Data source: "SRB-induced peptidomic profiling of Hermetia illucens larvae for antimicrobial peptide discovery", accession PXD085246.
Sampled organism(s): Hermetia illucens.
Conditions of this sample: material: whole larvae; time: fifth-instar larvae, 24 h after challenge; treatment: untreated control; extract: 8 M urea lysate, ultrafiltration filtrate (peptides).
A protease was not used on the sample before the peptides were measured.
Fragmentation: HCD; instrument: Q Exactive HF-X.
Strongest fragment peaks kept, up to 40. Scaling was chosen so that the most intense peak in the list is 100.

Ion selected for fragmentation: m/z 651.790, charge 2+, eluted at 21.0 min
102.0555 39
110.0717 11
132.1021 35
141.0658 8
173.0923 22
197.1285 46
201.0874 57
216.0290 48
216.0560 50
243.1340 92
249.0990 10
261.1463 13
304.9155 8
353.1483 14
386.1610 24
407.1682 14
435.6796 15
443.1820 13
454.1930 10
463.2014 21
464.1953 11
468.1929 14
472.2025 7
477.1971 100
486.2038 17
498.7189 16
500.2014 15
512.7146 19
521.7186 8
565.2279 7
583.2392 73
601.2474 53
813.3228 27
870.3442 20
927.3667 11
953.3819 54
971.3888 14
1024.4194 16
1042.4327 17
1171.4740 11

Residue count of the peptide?
13 residues in total.

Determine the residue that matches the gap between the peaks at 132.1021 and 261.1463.
Observed 129.0442, residue mass 129.0426, matched to glutamate (E).

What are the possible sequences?
[-17.0265]-QHHGGTPDGTAEI
Posterior probability: 0.99

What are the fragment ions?
* 477.20 = b10-H2O 2+
* 243.13 = y2-H2O
* 583.24 = b6-H2O
* 201.09 = int AE
* 953.38 = b10-H2O
* 601.25 = b6
* 102.06 = Imm-E
* 132.10 = y1
* 813.32 = b8
* 386.16 = b3
* 173.09 = int TA
* 870.34 = b9
* 512.71 = b11-H2O 2+
* 486.20 = b10 2+
* 1042.43 = b11
* 1024.42 = b11-H2O
* 435.68 = b9 2+
* 500.20 = b5
* 971.39 = b10
* 407.17 = b8 2+
* 443.18 = b4
* 261.15 = y2
* 1171.47 = b12
* 110.07 = Imm-H
* 249.10 = b2
* 521.72 = b11 2+
* 472.20 = a5